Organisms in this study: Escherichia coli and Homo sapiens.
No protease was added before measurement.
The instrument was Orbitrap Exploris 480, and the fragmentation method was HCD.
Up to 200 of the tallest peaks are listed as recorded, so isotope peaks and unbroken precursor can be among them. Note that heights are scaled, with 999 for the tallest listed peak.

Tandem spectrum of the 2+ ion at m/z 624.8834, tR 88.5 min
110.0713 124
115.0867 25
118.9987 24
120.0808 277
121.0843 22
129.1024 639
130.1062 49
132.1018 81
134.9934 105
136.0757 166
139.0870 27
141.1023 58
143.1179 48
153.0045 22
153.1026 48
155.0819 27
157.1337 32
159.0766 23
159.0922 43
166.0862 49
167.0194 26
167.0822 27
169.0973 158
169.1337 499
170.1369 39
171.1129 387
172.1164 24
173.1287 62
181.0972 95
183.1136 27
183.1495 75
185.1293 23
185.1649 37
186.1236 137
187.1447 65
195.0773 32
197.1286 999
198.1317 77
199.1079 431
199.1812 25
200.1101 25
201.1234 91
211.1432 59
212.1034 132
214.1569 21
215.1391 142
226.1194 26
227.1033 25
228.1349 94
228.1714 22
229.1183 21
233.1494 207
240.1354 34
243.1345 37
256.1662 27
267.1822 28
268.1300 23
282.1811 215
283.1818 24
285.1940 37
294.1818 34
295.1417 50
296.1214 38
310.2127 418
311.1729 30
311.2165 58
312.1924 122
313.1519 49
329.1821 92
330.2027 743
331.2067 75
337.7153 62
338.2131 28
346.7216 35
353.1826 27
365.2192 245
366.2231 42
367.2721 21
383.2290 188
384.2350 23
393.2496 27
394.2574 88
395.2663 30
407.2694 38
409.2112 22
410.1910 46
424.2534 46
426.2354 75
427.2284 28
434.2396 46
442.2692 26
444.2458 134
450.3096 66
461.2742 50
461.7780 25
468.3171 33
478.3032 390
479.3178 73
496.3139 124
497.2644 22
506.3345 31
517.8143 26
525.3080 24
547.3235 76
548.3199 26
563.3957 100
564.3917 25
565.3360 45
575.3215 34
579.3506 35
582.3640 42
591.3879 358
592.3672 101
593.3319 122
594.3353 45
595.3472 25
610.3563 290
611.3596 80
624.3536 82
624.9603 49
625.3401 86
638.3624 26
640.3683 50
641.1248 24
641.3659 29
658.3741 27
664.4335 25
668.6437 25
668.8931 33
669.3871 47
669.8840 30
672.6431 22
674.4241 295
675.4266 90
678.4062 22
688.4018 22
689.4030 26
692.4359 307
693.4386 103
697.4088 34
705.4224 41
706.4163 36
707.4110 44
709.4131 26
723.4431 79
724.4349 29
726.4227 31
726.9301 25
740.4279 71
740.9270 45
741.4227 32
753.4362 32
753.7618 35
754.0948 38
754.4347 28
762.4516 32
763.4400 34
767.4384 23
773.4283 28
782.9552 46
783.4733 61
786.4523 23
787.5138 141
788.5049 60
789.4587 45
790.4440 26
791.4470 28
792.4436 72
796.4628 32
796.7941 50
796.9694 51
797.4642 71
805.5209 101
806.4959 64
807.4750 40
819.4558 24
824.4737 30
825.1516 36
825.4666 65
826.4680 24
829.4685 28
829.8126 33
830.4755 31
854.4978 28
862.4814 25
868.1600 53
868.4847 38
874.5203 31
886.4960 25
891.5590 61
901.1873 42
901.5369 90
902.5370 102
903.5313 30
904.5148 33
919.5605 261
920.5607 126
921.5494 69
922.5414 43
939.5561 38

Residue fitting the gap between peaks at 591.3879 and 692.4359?
Between the peaks lies a gap of 101.0480, matching threonine (T), for which the residue mass is 101.0477.

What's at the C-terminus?
Leucine or isoleucine (L/I)

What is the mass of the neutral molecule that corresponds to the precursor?
By the relation M = (m/z − 1.00728) × 2, M is 1247.752 Da.

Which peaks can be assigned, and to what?
132.1018 = y1; 233.1494 = y2; 330.2027 = y3; 444.2458 = y4; 658.3741 = y6; 939.5561 = y9; 197.1286 = b2; 310.2127 = b3; 407.2694 = b4; 478.3032 = b5; 591.3879 = b6; 692.4359 = b7; 805.5209 = b8; 919.5605 = b9; 215.1391 = y2-H2O; 312.1924 = y3-H2O; 426.2354 = y4-H2O; 640.3683 = y6-H2O; 825.4666 = y8-NH3; 921.5494 = y9-H2O; 674.4241 = b7-H2O; 787.5138 = b8-H2O; 902.5370 = b9-NH3; 169.1337 = a2; 450.3096 = a5; 563.3957 = a6; 141.1023 = internal PA-CO; 157.1337 = internal AL-CO; 169.0973 = internal PA; 171.1129 = internal PT-CO; 181.0972 = internal PT-H2O; 183.1495 = internal LP-CO; 185.1293 = internal AL; 199.1079 = internal PT; 211.1432 = internal LP; 212.1034 = internal NP; 228.1349 = internal IN; 282.1811 = internal LPA; 295.1417 = internal NPT-H2O; 311.1729 = internal TIN-H2O; 313.1519 = internal NPT; 329.1821 = internal TIN; 383.2290 = internal PALT; 395.2663 = internal LPAL; 442.2692 = internal LTIN; 496.3139 = internal PALTI; 610.3563 = internal PALTIN; 170.1369 = a2 isotope; 172.1164 = internal PT-CO isotope; 198.1317 = b2 isotope; 200.1101 = internal PT isotope; 283.1818 = internal LPA isotope; 311.2165 = b3 isotope; 331.2067 = y3 isotope; 384.2350 = internal PALT isotope; 611.3596 = internal PALTIN isotope; 641.3659 = y6-H2O isotope; 675.4266 = b7-H2O isotope; 693.4386 = b7 isotope; 826.4680 = y8-NH3 isotope; 920.5607 = b9 isotope

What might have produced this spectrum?
PVLPALTINPTI (confident, 99%)

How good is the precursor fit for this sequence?
Expected m/z 624.8817; deviation +2.7 ppm.

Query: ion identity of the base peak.
The peak at m/z 197.1286 is b2: the first 2 residues (PV), charge 1+.

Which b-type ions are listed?
b2, b3, b4, b5, b6, b7, b8 and b9.

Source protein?
Dual specificity mitogen-activated protein kinase kinase 2 (MAP2K2, P36507, Homo sapiens), residues 7 to 18.